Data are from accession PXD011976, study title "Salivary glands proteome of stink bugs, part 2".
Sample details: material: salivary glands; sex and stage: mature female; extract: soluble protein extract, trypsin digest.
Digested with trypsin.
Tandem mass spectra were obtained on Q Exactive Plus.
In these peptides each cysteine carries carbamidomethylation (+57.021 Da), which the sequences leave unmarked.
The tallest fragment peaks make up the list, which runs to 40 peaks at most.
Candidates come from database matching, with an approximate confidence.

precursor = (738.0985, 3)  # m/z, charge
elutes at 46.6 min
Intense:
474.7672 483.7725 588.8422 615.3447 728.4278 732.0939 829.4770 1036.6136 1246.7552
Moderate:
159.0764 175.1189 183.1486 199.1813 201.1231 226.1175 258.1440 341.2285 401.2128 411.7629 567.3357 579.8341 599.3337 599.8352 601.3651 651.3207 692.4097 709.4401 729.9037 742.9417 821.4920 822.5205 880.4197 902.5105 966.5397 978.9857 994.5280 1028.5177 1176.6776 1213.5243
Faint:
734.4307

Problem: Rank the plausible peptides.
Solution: ALRPTLGIVDPLHTLTLPER
Confidence in the match: 99%

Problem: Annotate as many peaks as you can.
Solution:
  175.1189 y(1)
  341.2285 b(3)
  401.2128 y(3)
  411.7629 b(8)++
  474.7672 y(8)-H2O++
  483.7725 y(8)++
  567.3357 b(11)++
  579.8341 y(10)-H2O++
  588.8422 y(10)++
  615.3447 y(5)
  692.4097 b(13)++
  709.4401 b(7)
  728.4278 y(6)
  732.0939 prec-H2O+++
  734.4307 b(14)-NH3++
  742.9417 b(14)++
  822.5205 b(8)
  829.4770 y(7)
  966.5397 y(8)
  1036.6136 b(10)
  1176.6776 y(10)
  1246.7552 b(12)